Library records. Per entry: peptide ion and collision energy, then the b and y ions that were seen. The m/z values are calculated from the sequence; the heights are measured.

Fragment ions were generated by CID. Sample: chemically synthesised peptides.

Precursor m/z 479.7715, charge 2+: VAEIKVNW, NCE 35
171.113 320 b2
205.097 100 y1
300.155 160 b3
319.140 40 y2
377.727 70 b7++
394.719 80 y6++
413.239 110 b4
418.208 30 y3
430.237 50 y7++
541.334 10 b5
546.303 190 y4
640.403 50 b6
659.388 330 y5
754.446 190 b7
788.430 999 y6
859.467 140 y7

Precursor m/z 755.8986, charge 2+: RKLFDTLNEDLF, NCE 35
279.170 30 y2
285.203 10 b2
398.287 30 b3
494.782 30 b8++
523.240 20 y4
545.356 80 b4
559.304 120 b9++
616.817 949 b10++
637.283 60 y5
660.383 310 b5
673.359 999 b11++
761.430 30 b6
851.415 80 y7
874.515 180 b7
966.441 10 y8
988.557 100 b8
1113.510 20 y9
1117.600 80 b9
1226.594 10 y10
1232.627 110 b10
1345.711 20 b11

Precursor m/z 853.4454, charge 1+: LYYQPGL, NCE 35
277.155 200 b2
286.176 160 y3
414.235 50 y4
440.218 180 b3
568.277 999 b4
577.298 70 y5
665.329 60 b5
722.351 90 b6
740.361 40 y6

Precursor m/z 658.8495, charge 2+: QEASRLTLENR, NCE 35
258.108 118 b2
289.162 705 y2
416.178 176 b4
418.204 118 y3
530.299 940 y9++
531.289 118 y4
571.794 59 b10++
572.279 59 b5
594.820 118 y10++
632.336 353 y5
745.420 235 y6
899.495 118 b8
1028.537 999 b9
1142.580 176 b10

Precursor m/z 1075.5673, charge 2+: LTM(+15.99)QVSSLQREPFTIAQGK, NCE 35
403.230 454 y4
516.314 182 y5
617.362 363 y6
781.420 91 y14++
830.954 182 y15++
861.483 999 y8
894.984 182 y16++
909.975 91 b16++
968.501 363 y17++
974.004 182 b17++
990.525 363 y9
1002.515 182 b18++
1004.508 91 b9
1019.025 91 y18++
1146.627 272 y10
1160.609 272 b10
1274.685 272 y11
1289.652 818 b11
1474.801 182 y13
1533.773 272 b13
1561.833 272 y14
1634.821 182 b14
1747.905 363 b15
1818.942 182 b16

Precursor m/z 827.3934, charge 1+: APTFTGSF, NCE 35
253.118 46 y2
270.145 46 b3
310.140 46 y3
411.187 302 y4
417.213 651 b4
518.261 859 b5
558.256 883 y5
575.282 720 b6
659.304 256 y6
662.314 999 b7
756.356 581 y7

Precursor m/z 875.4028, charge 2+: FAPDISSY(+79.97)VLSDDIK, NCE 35
260.197 10 y2
375.224 20 y3
431.193 10 b4
490.251 20 y4
516.736 10 y8++
544.277 40 b5
577.283 90 y5
631.309 10 b6
660.310 10 y11++
690.367 50 y6
717.824 20 y12++
718.341 20 b7
766.350 999 y13++
789.435 70 y7
961.370 20 b8
1032.465 40 y8
1060.439 30 b9
1119.497 50 y9
1173.523 60 b10
1206.529 180 y10
1260.555 20 b11
1319.613 30 y11
1490.609 20 b13
1531.693 20 y13
1603.693 20 b14

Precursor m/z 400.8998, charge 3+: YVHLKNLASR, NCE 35
175.119 10 y1
200.603 30 b3++
223.640 30 y4++
262.151 100 y2
263.139 160 b2
280.661 30 y5++
321.192 40 b5++
333.188 350 y3
344.709 70 y6++
378.214 100 b6++
434.756 100 b7++
446.272 120 y4
469.780 999 y8++
470.274 519 b8++
513.282 40 b4
513.790 20 b9++
519.314 100 y9++
560.315 130 y5
641.377 50 b5
688.410 40 y6

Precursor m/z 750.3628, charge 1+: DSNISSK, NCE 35
234.145 50 y2
317.109 220 b3
321.177 659 y3
430.193 270 b4
434.261 190 y4
517.225 180 b5
548.304 140 y5
604.257 80 b6
635.336 999 y6

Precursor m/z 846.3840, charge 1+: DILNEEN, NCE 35
342.202 30 b3
391.146 30 y3
456.245 100 b4
505.189 250 y4
585.288 679 b5
618.273 460 y5
714.330 999 b6
731.357 10 y6

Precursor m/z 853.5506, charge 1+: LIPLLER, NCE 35
304.162 73 y2
324.228 581 b3
417.246 54 y3
437.312 291 b4
530.330 36 y4
550.396 91 b5
627.382 999 y5
679.439 109 b6
740.466 91 y6

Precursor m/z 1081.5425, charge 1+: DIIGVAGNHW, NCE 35
342.202 110 b3
399.224 40 b4
456.199 70 y3
498.292 50 b5
513.220 160 y4
569.329 30 b6
584.258 370 y5
626.351 40 b7
683.326 70 y6
740.347 589 y7
853.432 230 y8
877.453 999 b9
966.516 350 y9

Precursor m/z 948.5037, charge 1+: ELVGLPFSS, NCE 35
399.224 20 b4
437.203 999 y4
512.308 190 b5
550.287 30 y5
607.309 110 y6
609.361 20 b6
706.377 120 y7
756.429 120 b7
843.461 180 b8

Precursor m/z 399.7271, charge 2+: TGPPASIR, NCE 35
159.076 20 b2
256.129 20 b3
320.692 999 y6++
349.203 30 y7++
375.235 10 y3
446.272 10 y4
543.325 110 y5
640.378 60 y6